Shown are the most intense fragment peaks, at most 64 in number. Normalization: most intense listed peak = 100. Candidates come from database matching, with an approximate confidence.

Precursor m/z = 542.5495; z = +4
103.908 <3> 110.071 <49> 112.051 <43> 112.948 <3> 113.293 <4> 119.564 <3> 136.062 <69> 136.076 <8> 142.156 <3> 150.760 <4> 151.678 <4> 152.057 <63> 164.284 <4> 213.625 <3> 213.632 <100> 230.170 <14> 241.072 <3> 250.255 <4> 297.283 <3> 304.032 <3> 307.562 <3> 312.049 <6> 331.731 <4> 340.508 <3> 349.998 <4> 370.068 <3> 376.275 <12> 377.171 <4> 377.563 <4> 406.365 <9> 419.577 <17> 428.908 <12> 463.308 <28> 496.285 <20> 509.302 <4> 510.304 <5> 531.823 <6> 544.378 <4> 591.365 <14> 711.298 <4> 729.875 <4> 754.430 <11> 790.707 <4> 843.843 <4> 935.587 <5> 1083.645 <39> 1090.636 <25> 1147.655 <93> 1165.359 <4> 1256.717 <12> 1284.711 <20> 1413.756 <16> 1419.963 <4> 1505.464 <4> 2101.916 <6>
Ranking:
- (tmt)-MDK(tmt)SAVGHEYQSK(tmt) 0.99
Mods: a TMT 6/10/11-plex tag on the N-terminus, a TMT 6/10/11-plex tag on K3 and a TMT 6/10/11-plex tag on K13; Precursor error: -1.1 ppm; Share of listed intensity explained: 41%; Bond coverage: 8 of 12; Protein match: Src substrate cortactin (CTTN, Q14247); Neutral mass: 2166.169 Da; Order taken from the database: M1-A5
Fragment assignments: 110.071 -> imm(H); 136.076 -> imm(Y); 230.170 -> intact tag; 376.275 -> y(1); 428.908 -> b(8)(3+); 463.308 -> y(2); 496.285 -> b(5)(2+); 591.365 -> y(3); 754.430 -> y(4); 1090.636 -> b(6); 1147.655 -> b(7); 1256.717 -> a(8); 1284.711 -> b(8); 1413.756 -> b(9)

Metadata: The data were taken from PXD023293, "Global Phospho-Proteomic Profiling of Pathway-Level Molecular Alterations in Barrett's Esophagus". In terms of species, the sample is from Homo sapiens. Pilot study mapping proteome and phosphoproteome changes in Barrett's esophagus lesions versus paired adjacent normal squamous tissue and biopsies from non-Barrett's patients. Two cohorts of ten biopsies each (discovery, deeply fractionated; validation, shallow) were TMT-multiplexed, with phosphopeptide enrichment. Cleaved with trypsin. Note that the instrument was Q Exactive HF-X. Charge deconvolution was applied to those fragments whose charge was readable.